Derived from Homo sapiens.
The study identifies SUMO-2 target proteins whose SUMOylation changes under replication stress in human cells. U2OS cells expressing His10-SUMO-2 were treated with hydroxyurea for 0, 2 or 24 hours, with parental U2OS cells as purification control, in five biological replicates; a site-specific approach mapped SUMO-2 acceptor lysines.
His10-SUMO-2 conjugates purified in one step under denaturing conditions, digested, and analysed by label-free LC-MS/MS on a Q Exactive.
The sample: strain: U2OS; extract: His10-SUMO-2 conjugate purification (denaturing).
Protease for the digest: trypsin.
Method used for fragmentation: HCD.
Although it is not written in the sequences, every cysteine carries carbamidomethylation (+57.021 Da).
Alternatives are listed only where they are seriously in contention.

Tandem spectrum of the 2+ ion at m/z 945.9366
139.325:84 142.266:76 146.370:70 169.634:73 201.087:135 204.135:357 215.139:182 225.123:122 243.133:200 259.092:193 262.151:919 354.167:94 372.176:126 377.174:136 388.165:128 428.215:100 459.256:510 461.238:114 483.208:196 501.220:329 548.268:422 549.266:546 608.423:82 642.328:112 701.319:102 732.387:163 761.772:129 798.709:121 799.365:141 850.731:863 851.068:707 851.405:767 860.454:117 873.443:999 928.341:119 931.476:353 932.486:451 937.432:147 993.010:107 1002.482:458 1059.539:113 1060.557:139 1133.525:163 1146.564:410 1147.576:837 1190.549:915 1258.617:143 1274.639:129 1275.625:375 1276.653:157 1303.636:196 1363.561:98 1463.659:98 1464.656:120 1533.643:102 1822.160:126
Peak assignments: {"201.087": "b2", "262.151": "y2", "377.174": "y3", "388.165": "int(LNC)", "428.215": "b4", "549.266": "y5", "701.319": "b6", "873.443": "y8", "937.432": "parent-NH3++", "1002.482": "y9", "1133.525": "y10", "1190.549": "y11", "1303.636": "y12", "1463.659": "y13", "1464.656": "y13 isotope"}
Plausible peptides:
1) AELNCLGMEPVQTAN(+0.98)SR - 99%
Mods: deamidation on N15
Elemental formula: C76H127N23O29S2
Calculated monoisotopic mass: 1889.8611 Da
Error: -1.3 ppm
Intensity explained: 34%
From protein: Chromodomain-helicase-DNA-binding protein 8 (CHD8, Q9HCK8)
Protein positions: 2374-2390
Taxon: Homo sapiens
Observed mass: 1889.859 Da